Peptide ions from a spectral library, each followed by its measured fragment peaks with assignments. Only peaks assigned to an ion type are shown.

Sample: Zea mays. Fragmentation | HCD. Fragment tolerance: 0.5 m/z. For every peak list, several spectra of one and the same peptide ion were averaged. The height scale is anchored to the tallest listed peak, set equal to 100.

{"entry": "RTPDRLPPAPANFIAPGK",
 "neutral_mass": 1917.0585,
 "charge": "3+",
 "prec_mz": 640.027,
 "mzs": [987.6,914.6,886.8,809.7,774.1,722.5,717.7,644.1,587.0,470.3,373.3,372.3,354.3,313.7,301.3,283.2,204.2,186.2,147.2],
 "intensities": [3,1,7,100,53,4,50,38,5,10,3,13,2,4,66,8,17,5,11],
 "label": ["b9-NH3","y9","b17^2","b15^2","b14^2","b6-NH3","b13^2","b12^2","b11^2","b4","y4 13C","y4","y4-H2O","b5^2","y3","y3-H2O","y2","y2-H2O","y1"]}
Certainty: very high, 99%